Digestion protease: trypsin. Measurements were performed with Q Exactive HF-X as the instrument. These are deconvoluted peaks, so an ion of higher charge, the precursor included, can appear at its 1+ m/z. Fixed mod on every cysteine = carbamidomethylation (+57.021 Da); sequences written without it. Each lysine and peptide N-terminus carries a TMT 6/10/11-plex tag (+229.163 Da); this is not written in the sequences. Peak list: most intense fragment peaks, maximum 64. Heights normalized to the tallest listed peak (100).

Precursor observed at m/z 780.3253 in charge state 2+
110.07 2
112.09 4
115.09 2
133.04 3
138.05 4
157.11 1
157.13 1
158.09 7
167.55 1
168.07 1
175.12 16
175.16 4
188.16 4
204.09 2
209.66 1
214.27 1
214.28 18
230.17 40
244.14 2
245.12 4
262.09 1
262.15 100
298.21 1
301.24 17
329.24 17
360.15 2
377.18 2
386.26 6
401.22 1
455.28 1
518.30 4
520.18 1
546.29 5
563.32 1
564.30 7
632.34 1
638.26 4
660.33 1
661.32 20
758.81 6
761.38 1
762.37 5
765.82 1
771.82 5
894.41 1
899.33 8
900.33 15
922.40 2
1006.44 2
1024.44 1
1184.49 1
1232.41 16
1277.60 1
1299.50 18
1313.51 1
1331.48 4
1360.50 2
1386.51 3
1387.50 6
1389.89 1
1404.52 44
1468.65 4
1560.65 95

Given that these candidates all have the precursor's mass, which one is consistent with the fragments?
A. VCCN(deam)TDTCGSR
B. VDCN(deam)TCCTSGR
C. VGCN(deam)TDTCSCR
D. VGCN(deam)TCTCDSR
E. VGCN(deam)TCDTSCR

D, peptide VGCN(deam)TCTCDSR.

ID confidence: 99%
Annotation:
- immonium R-17, 112.09
- immonium C(cam), 133.04
- y1-18, 157.11
- y1-17, 158.09
- y1, 175.12
- whole tag, 230.17
- y2-18, 244.14
- y2-17, 245.12
- internal TC, 262.09
- y2, 262.15
- a1, 301.24
- b1, 329.24
- y3-17, 360.15
- y3, 377.18
- b2, 386.26
- a3, 518.30
- y4-17, 520.18
- b3, 546.29
- y5, 638.26
- b4, 661.32
- b5, 762.37
- a6, 894.41
- y7, 899.33
- b6, 922.40